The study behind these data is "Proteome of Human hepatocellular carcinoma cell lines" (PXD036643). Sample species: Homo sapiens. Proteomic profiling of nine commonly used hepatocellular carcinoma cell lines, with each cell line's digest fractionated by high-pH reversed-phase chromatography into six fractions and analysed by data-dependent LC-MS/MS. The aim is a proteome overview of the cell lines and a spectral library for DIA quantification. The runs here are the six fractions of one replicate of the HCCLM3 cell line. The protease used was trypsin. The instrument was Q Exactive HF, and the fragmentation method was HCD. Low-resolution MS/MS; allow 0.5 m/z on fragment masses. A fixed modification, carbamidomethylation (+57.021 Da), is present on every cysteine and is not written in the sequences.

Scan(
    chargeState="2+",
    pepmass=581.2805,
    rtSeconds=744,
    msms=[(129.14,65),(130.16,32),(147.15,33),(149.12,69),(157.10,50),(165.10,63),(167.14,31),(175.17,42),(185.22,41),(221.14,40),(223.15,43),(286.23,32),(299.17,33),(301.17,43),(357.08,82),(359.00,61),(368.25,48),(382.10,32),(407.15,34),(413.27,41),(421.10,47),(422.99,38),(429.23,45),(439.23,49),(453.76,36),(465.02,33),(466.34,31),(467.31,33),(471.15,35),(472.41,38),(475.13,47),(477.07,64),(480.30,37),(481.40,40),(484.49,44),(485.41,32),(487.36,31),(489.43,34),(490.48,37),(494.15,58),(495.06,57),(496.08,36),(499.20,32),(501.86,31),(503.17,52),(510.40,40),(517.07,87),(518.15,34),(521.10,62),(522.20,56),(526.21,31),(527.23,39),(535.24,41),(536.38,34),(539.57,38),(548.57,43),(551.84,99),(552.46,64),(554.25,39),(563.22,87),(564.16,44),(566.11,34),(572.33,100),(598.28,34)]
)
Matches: {"LATTM(ox)TNHEK": "highly likely"}
Elemental formula: C47H80N14O18S; Error: -2.7 ppm; Cleavages seen: 5 of 9; From protein: Broad substrate specificity ATP-binding cassette transporter ABCG2 (ABCG2, Q9UNQ0); Position in protein: 148-157; Protein's organism: Homo sapiens
Annotation: y1 147.15; y3 413.27; y4 527.23; b2 185.22; b3 286.23; a2 157.10; parent-H2O^2 572.33